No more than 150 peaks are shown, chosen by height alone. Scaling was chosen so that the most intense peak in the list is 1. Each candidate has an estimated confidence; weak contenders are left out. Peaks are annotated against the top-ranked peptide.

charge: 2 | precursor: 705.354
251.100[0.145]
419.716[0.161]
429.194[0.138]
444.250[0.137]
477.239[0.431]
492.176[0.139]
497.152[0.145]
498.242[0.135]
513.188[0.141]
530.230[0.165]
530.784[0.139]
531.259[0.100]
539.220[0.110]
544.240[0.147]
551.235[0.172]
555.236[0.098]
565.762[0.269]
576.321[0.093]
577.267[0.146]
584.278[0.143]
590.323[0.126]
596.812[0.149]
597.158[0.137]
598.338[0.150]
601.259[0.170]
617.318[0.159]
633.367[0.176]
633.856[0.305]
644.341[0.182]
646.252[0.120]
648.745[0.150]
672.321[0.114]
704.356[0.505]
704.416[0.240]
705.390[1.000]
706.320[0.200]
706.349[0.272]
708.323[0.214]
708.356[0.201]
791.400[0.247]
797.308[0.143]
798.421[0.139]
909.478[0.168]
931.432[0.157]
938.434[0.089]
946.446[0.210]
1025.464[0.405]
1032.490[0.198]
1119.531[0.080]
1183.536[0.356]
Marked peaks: y5 (477.239), y10 (1025.464), y12 (1183.536), y8 (791.400), y6 (590.323), y9 (938.434), y12-64 (1119.531)
Proposed peptide: ILSASM[+15.9949]SNIGSGTR 90%
Mods: oxidation on M6; Calculated monoisotopic mass: 1408.6980 Da; Share of listed intensity explained: 17%; Residues the ladder does not order: S3-A4, S7-N8, G10-R14

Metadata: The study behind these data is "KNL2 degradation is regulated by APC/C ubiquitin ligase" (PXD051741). The analysed material came from Arabidopsis thaliana. Proteolytic enzyme: trypsin. Which instrument? maXis.